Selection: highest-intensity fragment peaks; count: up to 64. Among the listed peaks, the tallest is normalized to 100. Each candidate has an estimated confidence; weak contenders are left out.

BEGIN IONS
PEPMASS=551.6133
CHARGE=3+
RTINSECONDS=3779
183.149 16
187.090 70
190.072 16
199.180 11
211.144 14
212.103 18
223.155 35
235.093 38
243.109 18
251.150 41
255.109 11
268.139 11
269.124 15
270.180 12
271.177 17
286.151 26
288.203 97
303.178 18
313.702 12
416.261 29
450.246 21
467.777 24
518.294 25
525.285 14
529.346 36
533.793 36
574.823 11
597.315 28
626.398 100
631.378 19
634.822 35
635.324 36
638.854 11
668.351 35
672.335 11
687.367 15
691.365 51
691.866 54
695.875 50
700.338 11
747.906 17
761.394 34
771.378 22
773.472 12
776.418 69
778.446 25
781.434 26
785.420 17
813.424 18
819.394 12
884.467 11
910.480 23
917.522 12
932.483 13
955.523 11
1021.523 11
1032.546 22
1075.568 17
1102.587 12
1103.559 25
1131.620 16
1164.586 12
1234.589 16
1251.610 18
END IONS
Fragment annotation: 235.09 [a(2)] | 271.18 [y(2)-NH3] | 288.20 [y(2)] | 467.78 [y(7)²⁺] | 518.29 [y(4)] | 525.29 [y(8)²⁺] | 574.82 [y(9)²⁺] | 631.38 [y(5)] | 638.85 [y(10)²⁺] | 687.37 [y(11)-NH3²⁺] | 695.88 [y(11)²⁺] | 761.39 [y(12)²⁺] | 778.45 [y(6)] | 917.52 [y(7)-NH3] | 1032.55 [y(8)-NH3] | 1131.62 [y(9)-NH3]
Proposed peptide: MMNQVDRFLTELR
P(correct): 99%
Calculated monoisotopic mass: 1651.8174 Da | Intensity explained: 27% | Backbone bonds with an ion: 10 of 12 | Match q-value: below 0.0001 | Protein: Dynein heavy chain (LMXM_13_1650, E9API9) | Precursor neutral mass: 1651.818 Da
Probably co-isolated: HLSIAQYHAPNLSFPLLQR, charge 4, m/z 552.05; its peaks: 251.15 [b(2)] | 303.18 [y(2)] | 416.26 [y(3)] | 529.35 [y(4)] | 626.40 [y(5)] | 773.47 [y(6)] | 813.42 [b(7)] | 1021.52 [b(9)]

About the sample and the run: The sample under study is from Leishmania mexicana MHOM/GT/2001/U1103. The sample: strain: MHOM/GT/2001/U1103 Cas9 T7; material: flagellar skeletons (axonemes) of promastigotes; genotype: parental (Cas9 T7); extract: detergent- and salt-insoluble flagellar skeleton fraction. Protease: trypsin. The spectra come from Q Exactive, and fragmentation was by HCD.